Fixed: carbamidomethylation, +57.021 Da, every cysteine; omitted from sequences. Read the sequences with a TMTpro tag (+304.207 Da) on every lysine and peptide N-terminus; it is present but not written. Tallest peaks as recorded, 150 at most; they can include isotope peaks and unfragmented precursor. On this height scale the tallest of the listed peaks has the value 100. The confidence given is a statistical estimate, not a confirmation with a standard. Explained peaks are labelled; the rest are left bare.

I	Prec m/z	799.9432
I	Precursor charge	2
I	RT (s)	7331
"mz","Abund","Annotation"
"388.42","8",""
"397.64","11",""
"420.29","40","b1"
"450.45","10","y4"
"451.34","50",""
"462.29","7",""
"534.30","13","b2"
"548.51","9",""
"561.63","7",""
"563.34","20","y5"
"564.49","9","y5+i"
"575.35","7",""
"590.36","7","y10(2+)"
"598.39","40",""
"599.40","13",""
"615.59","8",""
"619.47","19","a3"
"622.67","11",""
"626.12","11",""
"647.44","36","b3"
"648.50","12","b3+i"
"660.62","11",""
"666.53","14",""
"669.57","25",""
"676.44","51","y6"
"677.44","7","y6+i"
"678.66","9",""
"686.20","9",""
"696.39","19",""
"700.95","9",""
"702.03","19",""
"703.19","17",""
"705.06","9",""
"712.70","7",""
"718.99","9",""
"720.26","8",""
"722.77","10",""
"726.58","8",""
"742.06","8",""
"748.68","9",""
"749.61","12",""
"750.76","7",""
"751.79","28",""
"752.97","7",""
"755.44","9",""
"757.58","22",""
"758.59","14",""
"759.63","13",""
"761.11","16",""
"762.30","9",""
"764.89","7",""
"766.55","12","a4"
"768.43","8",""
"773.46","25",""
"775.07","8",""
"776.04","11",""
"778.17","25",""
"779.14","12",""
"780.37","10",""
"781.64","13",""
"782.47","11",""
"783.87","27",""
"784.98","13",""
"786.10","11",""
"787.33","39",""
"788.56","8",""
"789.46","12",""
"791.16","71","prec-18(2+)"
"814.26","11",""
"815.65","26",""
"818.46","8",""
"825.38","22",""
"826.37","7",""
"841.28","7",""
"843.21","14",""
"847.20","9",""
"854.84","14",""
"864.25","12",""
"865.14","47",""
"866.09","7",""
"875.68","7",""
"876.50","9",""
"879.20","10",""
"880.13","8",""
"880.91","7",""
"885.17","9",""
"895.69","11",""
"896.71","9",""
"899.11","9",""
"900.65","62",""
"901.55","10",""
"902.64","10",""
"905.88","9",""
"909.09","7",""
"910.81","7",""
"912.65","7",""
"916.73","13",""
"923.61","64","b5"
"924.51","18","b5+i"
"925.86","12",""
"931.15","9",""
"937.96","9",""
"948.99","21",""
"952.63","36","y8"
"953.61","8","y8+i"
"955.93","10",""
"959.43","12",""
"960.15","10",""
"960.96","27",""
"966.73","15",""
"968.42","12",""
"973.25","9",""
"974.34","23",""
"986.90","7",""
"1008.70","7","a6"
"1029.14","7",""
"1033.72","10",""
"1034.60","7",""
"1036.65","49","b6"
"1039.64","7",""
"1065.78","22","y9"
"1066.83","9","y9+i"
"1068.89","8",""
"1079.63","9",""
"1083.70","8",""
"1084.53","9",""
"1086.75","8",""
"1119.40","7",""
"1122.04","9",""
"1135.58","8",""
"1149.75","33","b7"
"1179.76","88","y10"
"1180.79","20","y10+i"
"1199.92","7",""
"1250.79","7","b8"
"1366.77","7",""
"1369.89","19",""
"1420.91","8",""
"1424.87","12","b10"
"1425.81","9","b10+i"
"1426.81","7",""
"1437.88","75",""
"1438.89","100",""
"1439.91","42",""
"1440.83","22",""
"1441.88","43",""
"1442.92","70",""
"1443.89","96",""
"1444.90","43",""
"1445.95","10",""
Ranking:
- DNLFEIITSSR - very high
Chemical formula: C64[13C]7H116N16[15N]2O23 | Precursor mass error: +5.1 ppm | Explained intensity: 26% | Bond coverage: 8 of 10 | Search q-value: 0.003 | Residues whose order the peaks leave open: F4-E5

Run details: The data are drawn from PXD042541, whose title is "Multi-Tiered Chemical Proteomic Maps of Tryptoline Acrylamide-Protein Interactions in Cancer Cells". Biological source: Homo sapiens. The study maps protein targets of stereochemically defined, alkyne-tagged tryptoline acrylamide electrophiles (stereoprobes) in human cancer cells. It combines protein-directed and cysteine-directed activity-based protein profiling of compound-treated cells. Each run appears to combine several compound treatments in one multiplexed sample. Conditions of this sample: strain: Ramos; material: cells. The peptides come from proteins digested with trypsin. MS/MS fragmentation: CID. MS2 resolution: low (0.5 m/z tolerance).